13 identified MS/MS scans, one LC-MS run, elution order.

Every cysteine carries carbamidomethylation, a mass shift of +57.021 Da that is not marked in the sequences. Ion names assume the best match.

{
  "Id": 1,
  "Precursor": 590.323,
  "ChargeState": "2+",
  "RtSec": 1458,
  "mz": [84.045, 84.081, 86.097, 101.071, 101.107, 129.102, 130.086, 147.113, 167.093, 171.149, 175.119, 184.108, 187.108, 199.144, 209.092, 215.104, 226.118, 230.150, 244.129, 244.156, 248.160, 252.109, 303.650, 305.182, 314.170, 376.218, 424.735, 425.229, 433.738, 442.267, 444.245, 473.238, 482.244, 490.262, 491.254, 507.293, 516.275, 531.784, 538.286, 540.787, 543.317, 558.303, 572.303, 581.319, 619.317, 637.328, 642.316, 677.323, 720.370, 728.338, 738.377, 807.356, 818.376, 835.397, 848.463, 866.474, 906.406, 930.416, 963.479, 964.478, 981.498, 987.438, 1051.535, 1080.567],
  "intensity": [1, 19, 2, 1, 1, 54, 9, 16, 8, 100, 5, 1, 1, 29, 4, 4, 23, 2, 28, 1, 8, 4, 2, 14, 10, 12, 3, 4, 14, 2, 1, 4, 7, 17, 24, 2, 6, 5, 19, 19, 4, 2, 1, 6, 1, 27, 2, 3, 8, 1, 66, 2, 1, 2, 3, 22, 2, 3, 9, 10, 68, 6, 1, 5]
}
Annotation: y1 at 147.113; y2 at 248.160; y3 at 305.182; y4 at 376.218; y5 at 490.262; y6 at 637.328; y7 at 738.377; y8 at 866.474; y8++ at 433.738; y9 at 981.498; y9++ at 491.254; y10 at 1080.567; y10++ at 540.787; b2 at 199.144; b3 at 314.170; b4 at 442.267; b5 at 543.317; y1-H2O at 129.102; y1-NH3 at 130.086; y2-H2O at 230.150; y5-NH3 at 473.238; y6-H2O at 619.317; y7-H2O at 720.370; y8-H2O at 848.463; y8-H2O++ at 424.735; y8-NH3++ at 425.229; y9-H2O at 963.479; y9-NH3 at 964.478; y9-H2O++ at 482.244; y10-H2O++ at 531.784; a2 at 171.149; p-H2O++ at 581.319; internal VD-CO at 187.108; internal VD at 215.104; internal DK at 244.129; internal VDKT at 444.245; imm(K-NH3) at 84.081; imm(K) at 101.107
Peptide candidates:
#1 VVDKTFNAGTK | near certain
Mods: none
Theoretical neutral mass: 1178.6295 Da

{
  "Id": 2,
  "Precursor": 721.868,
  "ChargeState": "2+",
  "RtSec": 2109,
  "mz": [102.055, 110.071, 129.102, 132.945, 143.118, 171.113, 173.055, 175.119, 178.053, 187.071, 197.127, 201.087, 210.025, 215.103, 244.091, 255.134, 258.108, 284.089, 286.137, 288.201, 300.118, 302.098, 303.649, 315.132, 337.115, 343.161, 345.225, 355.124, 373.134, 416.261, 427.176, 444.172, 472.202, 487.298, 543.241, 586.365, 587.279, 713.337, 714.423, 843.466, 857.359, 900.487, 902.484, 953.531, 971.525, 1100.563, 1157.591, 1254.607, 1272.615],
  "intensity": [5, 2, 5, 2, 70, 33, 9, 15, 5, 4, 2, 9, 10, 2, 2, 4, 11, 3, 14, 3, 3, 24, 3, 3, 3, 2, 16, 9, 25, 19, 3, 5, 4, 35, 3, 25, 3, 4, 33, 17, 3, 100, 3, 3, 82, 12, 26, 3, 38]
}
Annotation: y1 at 175.119; y2 at 288.201; y3 at 345.225; y4 at 416.261; y5 at 487.298; y6 at 586.365; y7 at 714.423; y8 at 843.466; y9 at 900.487; y10 at 971.525; y11 at 1100.563; y12 at 1157.591; y13 at 1272.615; b2 at 171.113; b3 at 286.137; b4 at 343.161; b5 at 472.202; b6 at 543.241; b9 at 857.359; y13-H2O at 1254.607; a2 at 143.118; internal DG at 173.055; internal GE at 187.071; internal EA at 201.087; internal VD at 215.103; internal EQ at 258.108; internal DGE-H2O at 284.089; internal DGE at 302.098; internal GEQ at 315.132; internal DGEA at 373.134; imm(E) at 102.055
Peptide candidates:
#1 AVDGEAGEQVAAGLR | near certain
Mods: none
Theoretical neutral mass: 1441.7161 Da

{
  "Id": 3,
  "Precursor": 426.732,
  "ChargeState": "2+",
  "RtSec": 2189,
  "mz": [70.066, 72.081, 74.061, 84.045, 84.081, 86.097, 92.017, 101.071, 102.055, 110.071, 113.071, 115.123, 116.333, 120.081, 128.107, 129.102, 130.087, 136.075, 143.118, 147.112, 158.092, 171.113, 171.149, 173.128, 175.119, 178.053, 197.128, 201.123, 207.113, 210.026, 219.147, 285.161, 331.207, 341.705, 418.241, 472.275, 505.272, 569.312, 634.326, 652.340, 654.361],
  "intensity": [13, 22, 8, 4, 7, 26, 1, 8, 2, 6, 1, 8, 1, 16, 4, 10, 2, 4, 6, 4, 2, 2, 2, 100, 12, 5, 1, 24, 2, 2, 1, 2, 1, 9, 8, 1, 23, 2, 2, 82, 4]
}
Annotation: y1 at 175.119; y3 at 331.207; y4 at 418.241; y5 at 505.272; y6 at 652.340; b2 at 201.123; y1-NH3 at 158.092; y6-H2O at 634.326; a1 at 74.061; a2 at 173.128; imm(V) at 72.081; imm(F) at 120.081
Peptide candidates:
#1 TVFSSGVR | near certain
Mods: none
Theoretical neutral mass: 851.4501 Da

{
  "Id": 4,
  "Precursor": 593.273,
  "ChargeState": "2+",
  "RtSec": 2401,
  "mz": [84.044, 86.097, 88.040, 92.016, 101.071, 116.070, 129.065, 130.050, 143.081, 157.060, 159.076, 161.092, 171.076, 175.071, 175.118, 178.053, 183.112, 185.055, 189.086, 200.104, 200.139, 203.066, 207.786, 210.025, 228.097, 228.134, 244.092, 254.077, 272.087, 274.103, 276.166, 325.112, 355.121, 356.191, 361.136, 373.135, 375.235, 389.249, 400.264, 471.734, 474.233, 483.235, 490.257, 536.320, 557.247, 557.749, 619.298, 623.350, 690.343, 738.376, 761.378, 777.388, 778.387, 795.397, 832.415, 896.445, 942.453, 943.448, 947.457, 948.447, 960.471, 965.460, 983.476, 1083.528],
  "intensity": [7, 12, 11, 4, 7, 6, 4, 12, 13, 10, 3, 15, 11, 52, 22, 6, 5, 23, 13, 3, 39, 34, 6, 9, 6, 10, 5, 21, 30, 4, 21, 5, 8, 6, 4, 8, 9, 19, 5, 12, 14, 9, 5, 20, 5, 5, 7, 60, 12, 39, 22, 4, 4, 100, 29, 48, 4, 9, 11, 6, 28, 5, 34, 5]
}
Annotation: y1 at 175.118; y2 at 276.166; y3 at 389.249; y4 at 536.320; y5 at 623.350; y6 at 738.376; y7 at 795.397; y8 at 896.445; y9 at 983.476; b2 at 203.066; y7-H2O at 777.388; y9-H2O at 965.460; y9-H2O++ at 483.235; b2-H2O at 185.055; b3-H2O at 272.087; b4-H2O at 373.135; a1 at 88.040; a2 at 175.071; internal TG at 159.076; internal ST-CO at 161.092; internal ST-H2O at 171.076; internal ST at 189.086; internal TGD at 274.103; internal STGD at 361.136; imm(L/I) at 86.097; y7-H2O 13C at 778.387
Peptide candidates:
#1 DSSTGDSFLTR | near certain
Mods: none
Theoretical neutral mass: 1184.5309 Da

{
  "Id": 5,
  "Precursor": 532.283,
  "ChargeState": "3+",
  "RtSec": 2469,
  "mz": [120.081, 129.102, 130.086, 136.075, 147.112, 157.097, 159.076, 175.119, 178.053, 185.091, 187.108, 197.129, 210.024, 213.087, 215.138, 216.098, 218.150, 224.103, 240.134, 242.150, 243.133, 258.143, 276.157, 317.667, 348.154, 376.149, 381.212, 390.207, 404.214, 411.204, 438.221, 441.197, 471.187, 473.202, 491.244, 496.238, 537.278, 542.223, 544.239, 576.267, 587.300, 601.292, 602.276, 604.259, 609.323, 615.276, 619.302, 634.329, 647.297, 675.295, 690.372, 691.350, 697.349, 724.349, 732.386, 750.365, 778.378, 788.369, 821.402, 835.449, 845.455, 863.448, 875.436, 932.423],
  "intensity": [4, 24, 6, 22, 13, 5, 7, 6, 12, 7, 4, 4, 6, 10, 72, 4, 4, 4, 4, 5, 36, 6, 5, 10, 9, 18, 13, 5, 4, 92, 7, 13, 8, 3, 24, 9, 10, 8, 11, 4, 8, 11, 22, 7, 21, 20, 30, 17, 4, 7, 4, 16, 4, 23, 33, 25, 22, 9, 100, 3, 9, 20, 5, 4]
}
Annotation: y1 at 147.112; y2 at 276.157; y3 at 404.214; y4 at 491.244; y5 at 619.302; y6 at 732.386; b5 at 587.300; b6 at 750.365; b7 at 863.448; y1-H2O at 129.102; y1-NH3 at 130.086; y2-H2O at 258.143; y5-H2O at 601.292; y5-NH3 at 602.276; a7 at 835.449; imm(Y) at 136.075
Peptide candidates:
#1 IKESEYLLQSQEK | near certain
Mods: none
Theoretical neutral mass: 1593.8250 Da
Likely also present: LEPDLDYAK [z=2] - y2 at 218.150; b2 at 243.133; y3 at 381.212; y4 at 496.238; y5 at 609.323; y6 at 724.349; y7 at 821.402

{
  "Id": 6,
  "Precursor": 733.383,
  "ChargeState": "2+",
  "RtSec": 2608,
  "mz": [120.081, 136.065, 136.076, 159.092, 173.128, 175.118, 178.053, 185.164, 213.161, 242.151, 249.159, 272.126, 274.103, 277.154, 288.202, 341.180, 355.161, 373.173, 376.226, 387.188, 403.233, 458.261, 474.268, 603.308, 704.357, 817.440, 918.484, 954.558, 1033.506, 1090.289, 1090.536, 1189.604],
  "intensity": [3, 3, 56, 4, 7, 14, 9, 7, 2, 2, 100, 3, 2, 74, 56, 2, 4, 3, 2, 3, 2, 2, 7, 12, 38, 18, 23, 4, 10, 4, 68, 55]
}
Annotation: y1 at 175.118; y2 at 288.202; y3 at 403.233; y4 at 474.268; y5 at 603.308; y6 at 704.357; y7 at 817.440; y8 at 918.484; y9 at 1033.506; y10 at 1090.536; y11 at 1189.604; b2 at 277.154; b3 at 376.226; a2 at 249.159; internal LV-CO at 185.164; internal LV at 213.161; internal VGD at 272.126; internal GDT at 274.103; internal VGDT at 373.173; internal GDTI at 387.188; imm(Y) at 136.076
Peptide candidates:
#1 YLVGDTITEADIR | near certain
Mods: none
Theoretical neutral mass: 1464.7460 Da

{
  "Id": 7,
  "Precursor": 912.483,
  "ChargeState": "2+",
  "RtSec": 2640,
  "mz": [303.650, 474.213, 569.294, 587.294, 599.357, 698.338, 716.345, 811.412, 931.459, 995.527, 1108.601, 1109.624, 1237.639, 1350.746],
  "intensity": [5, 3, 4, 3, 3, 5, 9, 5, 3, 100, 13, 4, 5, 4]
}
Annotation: y5 at 599.357; y10 at 995.527; y11 at 1108.601; y12 at 1237.639; y13 at 1350.746; b5 at 474.213; b6 at 587.294; b7 at 716.345; b6-H2O at 569.294; b7-H2O at 698.338; b8-H2O at 811.412
Peptide candidates:
#1 TAATELEIPGGGQPVLDR | very likely
Mods: none
Theoretical neutral mass: 1822.9425 Da

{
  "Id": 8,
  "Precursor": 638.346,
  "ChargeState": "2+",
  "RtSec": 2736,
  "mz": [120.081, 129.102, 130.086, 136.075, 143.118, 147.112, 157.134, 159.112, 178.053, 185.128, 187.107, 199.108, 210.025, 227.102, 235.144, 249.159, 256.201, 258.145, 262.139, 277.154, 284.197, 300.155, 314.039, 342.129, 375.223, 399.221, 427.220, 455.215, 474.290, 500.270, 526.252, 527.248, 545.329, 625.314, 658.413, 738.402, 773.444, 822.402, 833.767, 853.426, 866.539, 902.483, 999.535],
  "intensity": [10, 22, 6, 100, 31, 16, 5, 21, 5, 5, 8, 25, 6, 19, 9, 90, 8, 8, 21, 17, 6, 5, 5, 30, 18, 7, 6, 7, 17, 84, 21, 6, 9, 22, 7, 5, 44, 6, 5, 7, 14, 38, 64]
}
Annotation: y1 at 147.112; y2 at 262.139; y3 at 375.223; y4 at 474.290; y5 at 545.329; y6 at 658.413; y7 at 773.444; y8 at 902.483; y9 at 999.535; y9++ at 500.270; b2 at 277.154; y1-H2O at 129.102; y1-NH3 at 130.086; a2 at 249.159; internal LA-CO at 157.134; internal LA at 185.128; internal PE-CO at 199.108; internal PE at 227.102; internal LAV at 284.197; internal DLA at 300.155; internal PED at 342.129; internal DLAV at 399.221; internal PEDL at 455.215; internal PEDLA at 526.252; internal PEDLAV at 625.314; imm(Y) at 136.075
Peptide candidates:
#1 LYPEDLAVLDK | near certain
Mods: none
Theoretical neutral mass: 1274.6758 Da

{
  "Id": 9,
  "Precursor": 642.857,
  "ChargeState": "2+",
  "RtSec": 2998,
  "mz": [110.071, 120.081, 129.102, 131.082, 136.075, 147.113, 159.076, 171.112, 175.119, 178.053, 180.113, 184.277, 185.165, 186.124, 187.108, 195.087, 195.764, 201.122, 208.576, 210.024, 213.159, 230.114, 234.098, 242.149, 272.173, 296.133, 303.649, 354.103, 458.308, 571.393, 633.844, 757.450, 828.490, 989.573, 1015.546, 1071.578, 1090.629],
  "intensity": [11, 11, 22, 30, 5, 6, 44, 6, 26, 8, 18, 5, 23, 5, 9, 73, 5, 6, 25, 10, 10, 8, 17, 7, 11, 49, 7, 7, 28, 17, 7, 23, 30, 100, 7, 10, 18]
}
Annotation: y1 at 175.119; y9 at 989.573; y10 at 1090.629; b2 at 195.087; b3 at 296.133; p-H2O++ at 633.844; internal SI at 201.122; imm(H) at 110.071; imm(Y) at 136.075
Peptide candidates:
#1 GHTPGSIALLYR | very likely
Mods: none
Theoretical neutral mass: 1283.6986 Da

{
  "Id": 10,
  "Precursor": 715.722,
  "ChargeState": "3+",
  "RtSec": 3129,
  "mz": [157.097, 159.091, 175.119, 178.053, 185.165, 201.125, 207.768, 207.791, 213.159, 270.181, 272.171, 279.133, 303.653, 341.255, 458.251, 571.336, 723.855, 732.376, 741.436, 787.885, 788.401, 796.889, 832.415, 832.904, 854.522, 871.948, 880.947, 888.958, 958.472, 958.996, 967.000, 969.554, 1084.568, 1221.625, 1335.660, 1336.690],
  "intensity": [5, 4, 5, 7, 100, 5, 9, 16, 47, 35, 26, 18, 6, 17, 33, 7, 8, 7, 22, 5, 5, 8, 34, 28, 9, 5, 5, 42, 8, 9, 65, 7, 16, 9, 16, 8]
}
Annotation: y1 at 175.119; y2 at 272.171; y3 at 458.251; y4 at 571.336; y6 at 741.436; y7 at 854.522; y8 at 969.554; y9 at 1084.568; y10 at 1221.625; y11 at 1335.660; y12++ at 732.376; y13++ at 796.889; y14++ at 832.415; y15++ at 888.958; y17++ at 967.000; b2 at 213.159; b3 at 270.181; y12-NH3++ at 723.855; y13-H2O++ at 787.885; y17-NH3++ at 958.472; a2 at 185.165; internal VG at 157.097; imm(W) at 159.091
Peptide candidates:
#1 LVGVLAEQNHDDLGLIWPR | near certain
Mods: none
Theoretical neutral mass: 2144.1378 Da

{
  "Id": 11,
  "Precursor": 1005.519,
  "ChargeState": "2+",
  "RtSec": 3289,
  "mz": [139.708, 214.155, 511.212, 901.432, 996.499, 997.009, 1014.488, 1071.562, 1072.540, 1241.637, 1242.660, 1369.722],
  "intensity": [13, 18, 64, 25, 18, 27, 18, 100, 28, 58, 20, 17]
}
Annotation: y7 at 901.432; y11 at 1241.637; b10 at 996.499; b5-NH3 at 511.212; a2 at 214.155; p-NH3++ at 997.009
Peptide candidates:
#1 QIGNDLQGLGLSYDLFTR | very likely
Mods: none
Theoretical neutral mass: 2009.0218 Da

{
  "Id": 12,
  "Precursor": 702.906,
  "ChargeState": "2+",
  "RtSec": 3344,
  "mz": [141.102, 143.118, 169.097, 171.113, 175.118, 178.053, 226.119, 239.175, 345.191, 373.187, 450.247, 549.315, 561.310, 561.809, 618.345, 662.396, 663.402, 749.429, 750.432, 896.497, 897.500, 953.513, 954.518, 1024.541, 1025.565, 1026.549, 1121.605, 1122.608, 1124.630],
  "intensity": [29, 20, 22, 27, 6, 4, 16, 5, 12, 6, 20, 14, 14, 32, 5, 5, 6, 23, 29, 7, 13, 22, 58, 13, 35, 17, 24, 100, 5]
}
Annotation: y1 at 175.118; y4 at 450.247; y5 at 549.315; y6 at 662.396; y7 at 749.429; y8 at 896.497; y9 at 953.513; y10 at 1024.541; y11 at 1121.605; y11++ at 561.310; b2 at 171.113; a2 at 143.118; internal PAG at 226.119; internal PAGF at 373.187
Peptide candidates:
#1 GLLPAGFSLVGFAR | near certain
Mods: none
Theoretical neutral mass: 1403.7925 Da

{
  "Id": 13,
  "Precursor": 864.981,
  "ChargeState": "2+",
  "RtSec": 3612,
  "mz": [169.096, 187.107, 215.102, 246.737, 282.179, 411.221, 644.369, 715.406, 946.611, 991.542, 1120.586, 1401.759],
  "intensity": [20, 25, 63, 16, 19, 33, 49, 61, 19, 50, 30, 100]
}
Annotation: y6 at 644.369; y7 at 715.406; y9 at 991.542; y10 at 1120.586; y13 at 1401.759; b2 at 215.102; a2 at 187.107; internal PA at 169.096; internal IPA at 282.179; internal PALE at 411.221
Peptide candidates:
#1 DVIPALEYLAGAIEVR | very likely
Mods: none
Theoretical neutral mass: 1727.9458 Da

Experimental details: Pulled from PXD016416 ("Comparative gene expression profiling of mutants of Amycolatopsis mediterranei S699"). Taxon: Amycolatopsis mediterranei S699. Proteome profiling compares wild type Amycolatopsis mediterranei S699 with the mutant DCO#34, which produces 24-desmethylrifamycin B, at 42 h and 96 h of growth to study how rifamycin and its analog are made. A strain that does not produce the analog serves as negative control. The sample: material: cells. The sample was digested using trypsin. What were the spectra measured on? Q Exactive.